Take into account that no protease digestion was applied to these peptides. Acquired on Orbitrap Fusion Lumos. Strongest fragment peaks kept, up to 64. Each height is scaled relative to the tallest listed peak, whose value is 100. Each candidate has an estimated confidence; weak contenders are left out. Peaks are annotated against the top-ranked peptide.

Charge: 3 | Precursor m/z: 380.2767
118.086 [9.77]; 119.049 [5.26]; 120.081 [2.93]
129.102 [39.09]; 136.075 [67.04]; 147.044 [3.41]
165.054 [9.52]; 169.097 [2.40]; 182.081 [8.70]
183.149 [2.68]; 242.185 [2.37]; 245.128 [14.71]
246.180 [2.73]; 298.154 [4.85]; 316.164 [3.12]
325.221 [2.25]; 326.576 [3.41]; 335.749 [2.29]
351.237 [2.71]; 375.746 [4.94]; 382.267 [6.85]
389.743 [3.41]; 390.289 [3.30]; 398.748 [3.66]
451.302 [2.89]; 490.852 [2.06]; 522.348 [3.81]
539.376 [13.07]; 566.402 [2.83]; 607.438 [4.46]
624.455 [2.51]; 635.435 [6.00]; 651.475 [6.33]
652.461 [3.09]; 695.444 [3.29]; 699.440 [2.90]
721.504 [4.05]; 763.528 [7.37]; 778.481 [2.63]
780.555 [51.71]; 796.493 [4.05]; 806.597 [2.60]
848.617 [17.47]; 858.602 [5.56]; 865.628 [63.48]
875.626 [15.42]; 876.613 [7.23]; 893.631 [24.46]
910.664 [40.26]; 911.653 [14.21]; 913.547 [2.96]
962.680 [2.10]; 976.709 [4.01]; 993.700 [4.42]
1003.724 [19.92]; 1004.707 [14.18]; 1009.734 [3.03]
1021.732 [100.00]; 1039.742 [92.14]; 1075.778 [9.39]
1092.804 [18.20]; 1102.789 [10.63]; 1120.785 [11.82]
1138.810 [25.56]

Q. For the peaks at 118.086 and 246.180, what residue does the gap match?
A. The interval measures 128.094 and matches lysine (K), residue mass 128.095.

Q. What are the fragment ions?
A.
m/z 118.09: y1
m/z 246.18: y2
m/z 539.38: b4
m/z 652.46: b5
m/z 780.56: b6
m/z 893.63: b7
m/z 1021.73: b8
m/z 522.35: b4-NH3
m/z 635.44: b5-NH3
m/z 763.53: b6-NH3
m/z 382.27: b6-NH3 2+
m/z 875.63: b7-H2O
m/z 876.61: b7-NH3
m/z 1003.72: b8-H2O
m/z 1004.71: b8-NH3
m/z 1138.81: prec

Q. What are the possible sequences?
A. RLLRLKLKV, 99%

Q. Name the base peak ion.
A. m/z 1021.732 is labelled b8, which refers to the first 8 residues (RLLRLKLK), charge 1+.

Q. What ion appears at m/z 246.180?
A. m/z 246.180 is due to y2, that is, the last 2 residues (KV), charge 1+.

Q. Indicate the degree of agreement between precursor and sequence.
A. Calculation gives m/z 380.2764, hence an error of +0.8 ppm.